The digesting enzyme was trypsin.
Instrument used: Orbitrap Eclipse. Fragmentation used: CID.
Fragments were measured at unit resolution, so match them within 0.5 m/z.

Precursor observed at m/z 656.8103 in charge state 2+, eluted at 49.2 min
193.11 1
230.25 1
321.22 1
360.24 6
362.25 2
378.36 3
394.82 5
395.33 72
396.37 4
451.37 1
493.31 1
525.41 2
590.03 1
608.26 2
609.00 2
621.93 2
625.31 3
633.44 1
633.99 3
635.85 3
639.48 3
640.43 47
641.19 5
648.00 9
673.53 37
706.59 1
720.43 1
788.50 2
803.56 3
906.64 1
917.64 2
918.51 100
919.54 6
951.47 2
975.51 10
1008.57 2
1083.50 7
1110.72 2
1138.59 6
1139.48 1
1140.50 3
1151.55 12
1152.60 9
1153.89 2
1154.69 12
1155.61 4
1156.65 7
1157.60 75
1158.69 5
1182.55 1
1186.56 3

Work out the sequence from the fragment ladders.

The 2+ precursor ion, m/z 656.8103, has neutral mass 1311.606 Da.

The y series is read from the C-terminus and starts from water plus a proton (19.018):
y 395.33: +376.31 = a gap of unknown composition
y 673.53: +278.20 = a gap, perhaps D + Y, or F + M, or M + M(+15.99)
y 951.47: +277.94 = a gap, perhaps D + Y, or F + M, or M + M(+15.99)
Gap between the last y ion and the whole peptide (MH+): 361.14 = G with the terminal +304.21

The b series goes from the N-terminus, and its starting value is a proton (1.007):
b2 525.41: +524.40 = a gap, perhaps G + Y, after taking off the terminal +304.21
b3 640.43: +115.02 = D
b4 803.56: +163.13 = Y
b5 918.51: +114.95 = D
b6 975.51: +57.00 = G
b7 1138.59: +163.08 = Y
The whole peptide (MH+ - H2O) lies 156.01 above the last b ion, matching R

b 525.41 plus y 951.47 differs from the neutral mass plus two protons by 163.26 = Y

The peptide matched here is (+304.21)-GYDYDGYR; its mass is calculated as 1311.606 Da.

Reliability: confident, 99%
Fragment assignments: 378.36 = y3-NH3+, 394.82 = y6++, 395.33 = y3+, 396.37 = y3+ isotope, 525.41 = b2+, 640.43 = b3+, 648.00 = precursor-H2O++, 673.53 = y5+, 803.56 = b4+, 918.51 = b5+, 919.54 = b5+ isotope, 951.47 = y7+, 975.51 = b6+, 1138.59 = b7+, 1139.48 = b7+ isotope